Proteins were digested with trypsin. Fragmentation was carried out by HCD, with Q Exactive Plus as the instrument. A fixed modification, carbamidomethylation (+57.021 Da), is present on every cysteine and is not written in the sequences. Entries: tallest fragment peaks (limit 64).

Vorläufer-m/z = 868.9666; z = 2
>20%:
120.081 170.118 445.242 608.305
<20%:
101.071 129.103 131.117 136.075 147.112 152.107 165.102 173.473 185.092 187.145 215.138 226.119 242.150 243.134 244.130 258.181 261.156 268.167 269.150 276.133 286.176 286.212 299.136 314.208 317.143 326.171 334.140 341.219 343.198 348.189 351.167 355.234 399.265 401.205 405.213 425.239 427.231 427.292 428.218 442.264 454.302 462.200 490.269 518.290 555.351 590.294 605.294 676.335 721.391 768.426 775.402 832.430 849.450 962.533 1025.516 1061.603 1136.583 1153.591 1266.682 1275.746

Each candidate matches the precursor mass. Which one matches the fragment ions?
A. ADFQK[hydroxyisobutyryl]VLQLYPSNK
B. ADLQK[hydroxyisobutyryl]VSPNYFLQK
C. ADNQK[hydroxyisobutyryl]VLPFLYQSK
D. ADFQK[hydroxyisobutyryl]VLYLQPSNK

Which one? A, ADFQK[hydroxyisobutyryl]VLQLYPSNK. Count of matched b and y ions: 14 for A, 2 for B, 1 for C and 12 for D.

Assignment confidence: 90%
Assigned peaks:
Q immonium	101.071
F immonium	120.081
y1-H2O	129.103
Y immonium	136.075
y1	147.112
int(PS)	185.092
int(LQ)	242.150
y2-NH3	244.130
y2	261.156
int(FQ)	276.133
int(K[hydroxyisobutyryl]V-CO)	286.212
int(PSN)	299.136
int(K[hydroxyisobutyryl]V)	314.208
b3	334.140
int(VLQ)	341.219
int(QK[hydroxyisobutyryl])	343.198
y3	348.189
int(LQL)	355.234
int(QLY)	405.213
y4-H2O	427.231
int(K[hydroxyisobutyryl]VL)	427.292
y4-NH3	428.218
int(QK[hydroxyisobutyryl]V)	442.264
y4	445.242
int(VLQL)	454.302
b4	462.200
int(FQK[hydroxyisobutyryl])	490.269
int(QK[hydroxyisobutyryl]VL)	555.351
y5-H2O	590.294
int(DFQK[hydroxyisobutyryl])	605.294
y5	608.305
b5	676.335
y6	721.391
b6	775.402
y7-NH3	832.430
y7	849.450
y8	962.533
y9	1061.603
y10	1275.746